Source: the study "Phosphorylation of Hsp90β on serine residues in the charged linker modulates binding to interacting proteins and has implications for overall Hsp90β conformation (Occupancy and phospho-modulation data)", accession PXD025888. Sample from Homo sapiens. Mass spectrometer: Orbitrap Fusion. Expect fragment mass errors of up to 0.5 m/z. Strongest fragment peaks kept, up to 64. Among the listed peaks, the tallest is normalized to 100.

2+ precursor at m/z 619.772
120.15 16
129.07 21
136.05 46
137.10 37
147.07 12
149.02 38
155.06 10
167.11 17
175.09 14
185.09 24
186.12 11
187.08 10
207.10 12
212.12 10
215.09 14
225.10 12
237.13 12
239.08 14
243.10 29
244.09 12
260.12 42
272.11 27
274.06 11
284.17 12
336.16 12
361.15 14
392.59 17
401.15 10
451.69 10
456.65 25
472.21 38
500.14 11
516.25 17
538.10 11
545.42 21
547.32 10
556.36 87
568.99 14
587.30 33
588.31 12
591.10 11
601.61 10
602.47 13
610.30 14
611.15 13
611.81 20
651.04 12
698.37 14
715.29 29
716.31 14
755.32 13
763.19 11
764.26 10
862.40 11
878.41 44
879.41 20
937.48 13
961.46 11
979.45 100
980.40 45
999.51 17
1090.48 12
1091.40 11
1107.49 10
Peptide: MQTYQDAESR(+10.01) [near certain, 99%]
Modified residues: a heavy SILAC label on R10
Chemical formula: C43[13C]6H77N11[15N]4O20S
Calculated mass: 1237.5273 Da
Bond coverage: 9 of 9
Precursor neutral mass: 1237.529 Da
Annotation: imm. Y = 136.05 | y1-H2O = 167.11 | y1 = 185.09 | b2-NH3 = 243.10 | b2 = 260.12 | y2 = 272.11 | b3 = 361.15 | y3 = 401.15 | y4 = 472.21 | y5 = 587.30 | y5 isotope = 588.31 | y6 = 715.29 | y6 isotope = 716.31 | y7 = 878.41 | y7 isotope = 879.41 | y8-H2O = 961.46 | y8 = 979.45 | y8 isotope = 980.40 | y9-NH3 = 1090.48 | y9 = 1107.49